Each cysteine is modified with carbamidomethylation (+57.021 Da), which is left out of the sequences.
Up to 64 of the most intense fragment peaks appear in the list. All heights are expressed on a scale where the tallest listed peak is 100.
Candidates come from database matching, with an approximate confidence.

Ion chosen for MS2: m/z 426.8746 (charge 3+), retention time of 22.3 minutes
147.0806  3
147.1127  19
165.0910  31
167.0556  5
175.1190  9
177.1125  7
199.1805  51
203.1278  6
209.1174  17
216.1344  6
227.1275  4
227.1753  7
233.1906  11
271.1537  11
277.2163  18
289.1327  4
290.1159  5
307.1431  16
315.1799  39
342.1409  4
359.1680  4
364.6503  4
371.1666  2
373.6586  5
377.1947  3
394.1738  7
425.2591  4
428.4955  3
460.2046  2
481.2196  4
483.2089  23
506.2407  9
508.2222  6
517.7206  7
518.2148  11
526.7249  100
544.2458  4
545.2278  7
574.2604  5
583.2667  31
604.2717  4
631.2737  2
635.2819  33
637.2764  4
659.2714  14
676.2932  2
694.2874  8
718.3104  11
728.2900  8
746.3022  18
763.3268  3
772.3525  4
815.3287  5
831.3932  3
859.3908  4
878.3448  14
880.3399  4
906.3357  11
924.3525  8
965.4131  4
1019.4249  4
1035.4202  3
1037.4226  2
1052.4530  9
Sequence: IISN[+0.9840]RGENSCK
Confidence: highly likely, 95%
Monoisotopic mass: 1277.6034 Da
Error: -1.1 ppm
Matched intensity: 45%
Cleavages seen: 8 of 10
Explained peaks: 147.11 = y_1, 199.18 = a_2, 227.18 = b_2, 289.13 = y_2-18, 290.12 = y_2-17, 307.14 = y_2, 359.17 = int SN[+0.9840]R, 377.19 = b_7-18^2, 394.17 = y_3, 483.21 = y_8^2, 508.22 = y_4, 517.72 = y_9-18^2, 518.21 = y_9-17^2, 526.72 = y_9^2, 574.26 = y_10-18^2, 583.27 = y_10^2, 694.29 = y_6, 965.41 = y_8, 1035.42 = y_9-17

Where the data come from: Organism: Homo sapiens. Recorded for this sample: material: cells; genotype: wild type EGFR; extract: EGFR immunoprecipitate; method: AP-MS, Q Exactive. The enzyme used for digestion was trypsin. Dissociation method: HCD.